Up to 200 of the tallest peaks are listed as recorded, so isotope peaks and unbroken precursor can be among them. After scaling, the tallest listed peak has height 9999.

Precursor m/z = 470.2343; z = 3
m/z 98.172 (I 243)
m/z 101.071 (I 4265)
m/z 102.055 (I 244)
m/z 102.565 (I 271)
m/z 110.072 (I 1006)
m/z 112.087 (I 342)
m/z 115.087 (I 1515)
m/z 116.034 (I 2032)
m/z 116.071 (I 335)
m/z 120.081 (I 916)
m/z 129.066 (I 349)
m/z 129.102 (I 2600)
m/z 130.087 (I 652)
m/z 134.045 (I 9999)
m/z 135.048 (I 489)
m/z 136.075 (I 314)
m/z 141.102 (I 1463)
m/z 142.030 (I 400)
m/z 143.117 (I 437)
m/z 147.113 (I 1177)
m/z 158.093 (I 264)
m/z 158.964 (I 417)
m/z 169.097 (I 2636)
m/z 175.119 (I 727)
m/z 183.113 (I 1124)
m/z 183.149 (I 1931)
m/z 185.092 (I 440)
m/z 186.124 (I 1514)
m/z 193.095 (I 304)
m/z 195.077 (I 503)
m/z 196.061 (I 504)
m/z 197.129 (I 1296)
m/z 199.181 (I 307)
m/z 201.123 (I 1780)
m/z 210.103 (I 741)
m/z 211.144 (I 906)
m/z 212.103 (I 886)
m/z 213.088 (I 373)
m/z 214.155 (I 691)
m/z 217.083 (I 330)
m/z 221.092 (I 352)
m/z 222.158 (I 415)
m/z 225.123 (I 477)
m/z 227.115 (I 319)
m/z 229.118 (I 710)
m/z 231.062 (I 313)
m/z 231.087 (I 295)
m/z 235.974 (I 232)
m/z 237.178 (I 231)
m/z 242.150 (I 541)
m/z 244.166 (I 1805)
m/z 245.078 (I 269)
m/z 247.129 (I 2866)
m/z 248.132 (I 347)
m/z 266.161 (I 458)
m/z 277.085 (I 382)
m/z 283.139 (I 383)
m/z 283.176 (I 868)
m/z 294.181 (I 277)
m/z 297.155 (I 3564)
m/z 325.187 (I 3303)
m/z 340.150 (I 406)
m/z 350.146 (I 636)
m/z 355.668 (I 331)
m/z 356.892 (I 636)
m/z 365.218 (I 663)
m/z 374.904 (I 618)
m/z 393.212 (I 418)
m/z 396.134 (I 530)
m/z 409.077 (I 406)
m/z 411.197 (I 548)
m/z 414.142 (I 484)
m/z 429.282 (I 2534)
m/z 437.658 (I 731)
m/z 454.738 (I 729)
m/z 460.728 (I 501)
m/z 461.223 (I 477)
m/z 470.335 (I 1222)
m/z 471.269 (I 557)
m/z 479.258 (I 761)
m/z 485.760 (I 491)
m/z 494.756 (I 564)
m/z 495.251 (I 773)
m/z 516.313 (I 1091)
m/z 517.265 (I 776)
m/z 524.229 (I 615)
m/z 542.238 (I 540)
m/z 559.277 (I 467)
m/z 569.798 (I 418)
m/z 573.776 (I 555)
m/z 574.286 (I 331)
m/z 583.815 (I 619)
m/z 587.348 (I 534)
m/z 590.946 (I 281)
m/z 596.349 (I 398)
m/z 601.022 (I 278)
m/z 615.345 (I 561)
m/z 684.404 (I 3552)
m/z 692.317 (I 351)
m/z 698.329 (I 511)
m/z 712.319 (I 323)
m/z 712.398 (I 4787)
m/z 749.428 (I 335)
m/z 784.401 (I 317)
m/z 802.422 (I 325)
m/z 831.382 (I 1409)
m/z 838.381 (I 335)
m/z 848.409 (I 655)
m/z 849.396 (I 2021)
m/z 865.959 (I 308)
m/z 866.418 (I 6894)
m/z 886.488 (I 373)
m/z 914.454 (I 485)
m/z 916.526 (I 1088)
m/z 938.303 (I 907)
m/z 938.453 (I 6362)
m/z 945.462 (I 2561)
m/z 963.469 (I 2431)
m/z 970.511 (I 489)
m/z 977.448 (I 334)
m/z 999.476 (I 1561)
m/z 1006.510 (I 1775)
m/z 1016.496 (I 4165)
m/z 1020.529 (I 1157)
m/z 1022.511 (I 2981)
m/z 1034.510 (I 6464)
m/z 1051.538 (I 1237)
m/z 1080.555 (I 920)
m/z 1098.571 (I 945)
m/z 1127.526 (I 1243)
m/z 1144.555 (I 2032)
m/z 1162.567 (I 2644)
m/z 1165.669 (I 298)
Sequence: EM(+15.99)HKPINPAQLD, probability 99%
PTMs: oxidation on M2
Elemental formula: C60H97N17O20S
Monoisotopic mass: 1407.6816 Da
Matched intensity: 44%
Cleavages seen: 8 of 11
Taxon: Candidatus Nitrosocaldus
Precursor neutral mass: 1407.681 Da
Stretches of unproven order: E1-M2, P5-N7
Identified fragments: [(101.07, "immonium Q"), (102.06, "a1"), (110.07, "immonium H"), (116.03, "y1-H2O"), (134.05, "y1"), (135.05, "y1 isotope"), (213.09, "b2-CH4SO"), (229.12, "y2-H2O"), (247.13, "y2"), (248.13, "y2 isotope"), (277.09, "b2"), (283.14, "internal-NPA"), (297.16, "internal-PAQ"), (325.19, "internal-PIN"), (350.15, "b3-CH4SO"), (396.13, "b3-H2O"), (411.20, "internal-NPAQ"), (414.14, "b3"), (524.23, "b4-H2O"), (542.24, "b4"), (802.42, "b7-CH4SO"), (848.41, "b7-H2O"), (849.40, "b7-NH3"), (866.42, "b7"), (945.46, "b8-H2O"), (963.47, "b8"), (970.51, "b9-CH4SO"), (1006.51, "a9"), (1016.50, "b9-H2O"), (1034.51, "b9"), (1098.57, "b10-CH4SO"), (1144.56, "b10-H2O"), (1162.57, "b10")]

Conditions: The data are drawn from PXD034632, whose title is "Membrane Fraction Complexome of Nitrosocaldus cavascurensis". This one is from Candidatus Nitrosocaldus cavascurensis. Conditions of this sample: material: cell membrane fraction; medium: freshwater medium with 1 mM ammonium chloride and 1 mM pyruvate; setting: bioreactor batch culture at 68 °C, pH 7.0; extract: n-dodecyl-beta-D-maltoside solubilized membrane proteins, blue-native PAGE gel bands. The sample was digested using trypsin. Instrument | Q Exactive HF. Fragment peaks have been charge-reduced to 1+ wherever their charge could be determined.